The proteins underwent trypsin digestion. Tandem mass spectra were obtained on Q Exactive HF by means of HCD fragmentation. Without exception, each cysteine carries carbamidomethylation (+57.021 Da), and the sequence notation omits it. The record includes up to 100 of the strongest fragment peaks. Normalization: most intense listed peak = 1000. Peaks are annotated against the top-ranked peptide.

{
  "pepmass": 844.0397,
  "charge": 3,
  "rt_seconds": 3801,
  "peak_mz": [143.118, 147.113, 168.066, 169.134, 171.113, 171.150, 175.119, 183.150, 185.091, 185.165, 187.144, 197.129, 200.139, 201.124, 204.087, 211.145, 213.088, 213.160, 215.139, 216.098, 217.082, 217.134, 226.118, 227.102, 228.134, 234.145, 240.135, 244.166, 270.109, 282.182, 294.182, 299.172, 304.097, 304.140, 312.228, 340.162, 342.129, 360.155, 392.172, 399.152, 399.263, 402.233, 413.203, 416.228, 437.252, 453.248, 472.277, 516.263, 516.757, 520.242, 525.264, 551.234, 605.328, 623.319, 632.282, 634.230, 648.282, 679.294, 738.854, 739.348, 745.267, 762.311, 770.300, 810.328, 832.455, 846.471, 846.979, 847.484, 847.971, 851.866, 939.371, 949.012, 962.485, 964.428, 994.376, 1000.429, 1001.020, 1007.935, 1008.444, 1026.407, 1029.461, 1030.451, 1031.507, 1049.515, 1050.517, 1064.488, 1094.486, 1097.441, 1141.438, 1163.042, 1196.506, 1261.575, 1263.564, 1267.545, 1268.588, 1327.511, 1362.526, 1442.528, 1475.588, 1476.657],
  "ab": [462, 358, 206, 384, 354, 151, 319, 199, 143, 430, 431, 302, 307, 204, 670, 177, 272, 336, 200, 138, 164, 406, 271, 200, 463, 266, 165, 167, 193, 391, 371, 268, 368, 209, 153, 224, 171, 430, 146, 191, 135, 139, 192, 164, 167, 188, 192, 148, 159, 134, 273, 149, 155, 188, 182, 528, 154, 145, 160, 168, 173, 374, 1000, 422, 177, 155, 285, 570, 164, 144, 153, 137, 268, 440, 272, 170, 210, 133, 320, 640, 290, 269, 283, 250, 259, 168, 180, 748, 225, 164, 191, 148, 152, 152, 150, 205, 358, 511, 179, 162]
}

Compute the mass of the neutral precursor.
With 1.00728 as the proton mass, (m/z − 1.00728) × 3 = 2529.097 Da.

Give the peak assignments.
{"147.113": "y1 +K", "234.145": "y2 +S", "551.234": "y5 +DSD", "679.294": "y6 +Q", "810.328": "y7 +M", "939.371": "y8 +E", "1026.407": "y9 +S", "1097.441": "y10 +A", "1196.506": "y11 +V", "1267.545": "y12 +A", "201.124": "b2 +VT", "399.263": "b4 +VV", "1029.461": "b9", "1263.564": "b11 +YA", "282.182": "b3-H2O"}

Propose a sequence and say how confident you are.
VTVVCEPEDYAAVASEMQDSDSK
Confidence: 99%

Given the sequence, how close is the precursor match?
With a calculated m/z of 844.0368, the error comes to +3.4 ppm.

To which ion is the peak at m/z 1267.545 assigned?
At m/z 1267.545 the ion is y12, which denotes the last 12 residues (AVASEMQDSDSK), charge 1+.